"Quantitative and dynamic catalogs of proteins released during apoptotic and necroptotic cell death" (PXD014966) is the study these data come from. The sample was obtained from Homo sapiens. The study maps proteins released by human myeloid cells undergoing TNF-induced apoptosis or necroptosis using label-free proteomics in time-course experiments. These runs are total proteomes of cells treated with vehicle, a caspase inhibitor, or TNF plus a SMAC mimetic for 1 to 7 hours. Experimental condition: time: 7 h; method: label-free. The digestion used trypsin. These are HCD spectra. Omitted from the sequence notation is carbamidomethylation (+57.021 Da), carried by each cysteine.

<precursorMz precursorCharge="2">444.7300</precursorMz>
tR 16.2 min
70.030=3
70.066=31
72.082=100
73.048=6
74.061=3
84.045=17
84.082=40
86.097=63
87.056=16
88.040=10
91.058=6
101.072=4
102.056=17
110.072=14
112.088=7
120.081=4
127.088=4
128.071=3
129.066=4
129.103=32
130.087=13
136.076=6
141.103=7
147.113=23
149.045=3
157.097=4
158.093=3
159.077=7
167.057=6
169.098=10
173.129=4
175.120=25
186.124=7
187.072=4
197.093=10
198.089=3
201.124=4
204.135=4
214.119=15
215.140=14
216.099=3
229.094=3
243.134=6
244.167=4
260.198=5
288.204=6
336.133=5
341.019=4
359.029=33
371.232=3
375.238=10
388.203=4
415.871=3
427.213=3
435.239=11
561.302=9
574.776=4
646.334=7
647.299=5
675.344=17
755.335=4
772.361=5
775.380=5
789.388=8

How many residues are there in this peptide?
Residue count: 8.

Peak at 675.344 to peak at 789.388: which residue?
A gap of 114.044 fits asparagine (N), residue mass 114.043.

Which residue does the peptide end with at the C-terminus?
R, that is, arginine.

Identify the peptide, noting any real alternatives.
VNNDASLR, probability 0.99

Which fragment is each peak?
* 175.120 = y1
* 288.204 = y2
* 375.238 = y3
* 561.302 = y5
* 675.344 = y6
* 789.388 = y7
* 214.119 = b2
* 158.093 = y1-NH3
* 772.361 = y7-NH3
* 197.093 = b2-NH3
* 186.124 = a2
* 72.082 = V immonium
* 86.097 = L/I immonium
* 87.056 = N immonium
* 88.040 = D immonium
* 112.088 = R-NH3 immonium

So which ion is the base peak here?
At m/z 72.082: V immonium, corresponding to the immonium ion of valine.